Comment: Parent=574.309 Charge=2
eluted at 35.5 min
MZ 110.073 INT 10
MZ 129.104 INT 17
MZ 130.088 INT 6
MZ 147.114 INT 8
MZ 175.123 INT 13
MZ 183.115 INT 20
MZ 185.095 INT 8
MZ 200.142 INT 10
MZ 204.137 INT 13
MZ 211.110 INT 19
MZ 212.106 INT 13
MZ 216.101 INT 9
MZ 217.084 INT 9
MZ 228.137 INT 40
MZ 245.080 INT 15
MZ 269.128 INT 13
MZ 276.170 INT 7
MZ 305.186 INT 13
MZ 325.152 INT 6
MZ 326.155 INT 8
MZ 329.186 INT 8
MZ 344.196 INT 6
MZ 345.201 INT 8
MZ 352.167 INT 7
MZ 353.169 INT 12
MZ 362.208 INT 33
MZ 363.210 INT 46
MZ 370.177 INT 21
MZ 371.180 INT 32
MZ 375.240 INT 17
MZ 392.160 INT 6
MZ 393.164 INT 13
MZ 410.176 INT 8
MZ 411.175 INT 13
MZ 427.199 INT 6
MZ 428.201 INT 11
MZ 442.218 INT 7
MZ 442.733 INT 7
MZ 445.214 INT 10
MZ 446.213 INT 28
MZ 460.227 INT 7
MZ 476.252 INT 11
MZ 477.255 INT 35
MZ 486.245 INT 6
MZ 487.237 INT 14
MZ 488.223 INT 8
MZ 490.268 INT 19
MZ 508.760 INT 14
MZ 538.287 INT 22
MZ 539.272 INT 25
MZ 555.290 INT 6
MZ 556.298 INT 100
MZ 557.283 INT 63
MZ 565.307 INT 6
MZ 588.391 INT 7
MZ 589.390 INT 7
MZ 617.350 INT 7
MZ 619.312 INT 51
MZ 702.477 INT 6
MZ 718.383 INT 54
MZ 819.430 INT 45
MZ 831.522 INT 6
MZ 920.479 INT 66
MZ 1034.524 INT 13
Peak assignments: y1+ at 175.123, y2+ at 276.170, y3+ at 375.240, y4+ at 490.268, y5+ at 619.312, y6+ at 718.383, y7+ at 819.430, y8+ at 920.479, y9+ at 1034.524, b2+ at 228.137, b3+ at 329.186, y9-H2O++ at 508.760, b2-NH3+ at 211.110, a2+ at 200.142, precursor-H2O++ at 565.307
Assignment: LNTTVEDVTR
Confidence in the match: very strong
Elemental formula: C47H82N14O19
Explained intensity: 33%
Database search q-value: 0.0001
Protein: Valine--tRNA ligase (valS, A0AB35FX62)
Protein positions: 626-635
Protein's organism: Leuconostoc gelidum
Observed mass: 1146.603 Da
Stretches of unproven order: none

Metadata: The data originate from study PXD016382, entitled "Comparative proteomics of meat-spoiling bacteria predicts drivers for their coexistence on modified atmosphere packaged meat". Sample details: material: bacterial cells; medium: meat simulation medium; time: exponential growth phase. Proteolytic enzyme: trypsin. Tandem mass spectra were obtained on Q Exactive HF-X by means of HCD fragmentation.